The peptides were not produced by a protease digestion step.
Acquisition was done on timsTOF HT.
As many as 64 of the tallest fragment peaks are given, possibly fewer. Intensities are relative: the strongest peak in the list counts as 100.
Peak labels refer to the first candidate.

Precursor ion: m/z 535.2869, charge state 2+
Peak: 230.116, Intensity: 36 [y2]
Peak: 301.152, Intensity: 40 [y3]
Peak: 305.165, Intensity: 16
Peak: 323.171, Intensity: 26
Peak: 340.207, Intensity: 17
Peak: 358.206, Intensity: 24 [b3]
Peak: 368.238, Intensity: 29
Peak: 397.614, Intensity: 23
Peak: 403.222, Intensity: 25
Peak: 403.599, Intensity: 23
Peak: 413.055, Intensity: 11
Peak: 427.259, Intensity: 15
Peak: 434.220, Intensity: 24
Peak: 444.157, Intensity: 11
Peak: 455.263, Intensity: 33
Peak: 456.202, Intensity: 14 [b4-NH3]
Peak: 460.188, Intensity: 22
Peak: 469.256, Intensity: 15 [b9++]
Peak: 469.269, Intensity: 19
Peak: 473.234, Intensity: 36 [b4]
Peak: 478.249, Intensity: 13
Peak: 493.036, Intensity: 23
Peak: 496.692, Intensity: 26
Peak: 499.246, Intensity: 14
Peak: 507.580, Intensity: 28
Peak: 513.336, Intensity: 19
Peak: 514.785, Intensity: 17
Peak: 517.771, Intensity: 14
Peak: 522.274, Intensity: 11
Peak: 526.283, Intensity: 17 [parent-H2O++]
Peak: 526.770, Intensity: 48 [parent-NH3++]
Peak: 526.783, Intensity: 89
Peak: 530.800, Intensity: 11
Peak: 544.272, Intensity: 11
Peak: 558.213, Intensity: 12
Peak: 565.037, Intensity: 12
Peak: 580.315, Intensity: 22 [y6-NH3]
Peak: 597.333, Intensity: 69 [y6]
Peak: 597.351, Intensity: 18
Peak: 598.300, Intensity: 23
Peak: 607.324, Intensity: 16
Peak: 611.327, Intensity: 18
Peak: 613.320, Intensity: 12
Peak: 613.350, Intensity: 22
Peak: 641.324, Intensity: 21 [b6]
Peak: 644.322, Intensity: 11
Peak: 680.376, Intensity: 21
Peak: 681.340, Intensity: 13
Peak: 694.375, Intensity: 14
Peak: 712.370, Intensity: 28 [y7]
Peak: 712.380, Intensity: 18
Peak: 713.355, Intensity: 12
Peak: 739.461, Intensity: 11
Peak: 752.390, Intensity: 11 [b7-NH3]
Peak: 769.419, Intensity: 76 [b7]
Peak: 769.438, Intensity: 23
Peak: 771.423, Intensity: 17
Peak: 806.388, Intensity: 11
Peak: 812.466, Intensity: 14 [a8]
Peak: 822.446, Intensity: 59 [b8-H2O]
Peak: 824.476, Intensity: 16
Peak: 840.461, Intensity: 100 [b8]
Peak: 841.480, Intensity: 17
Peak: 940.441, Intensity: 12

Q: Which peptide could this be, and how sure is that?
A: KTQDPAKAPN (99%)

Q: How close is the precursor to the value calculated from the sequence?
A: The theoretical m/z is 535.2855, which gives an error of +2.7 ppm.

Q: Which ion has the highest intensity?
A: The peak at m/z 840.461 is assigned to b8, which represents the first 8 residues (KTQDPAKA), charge 1+.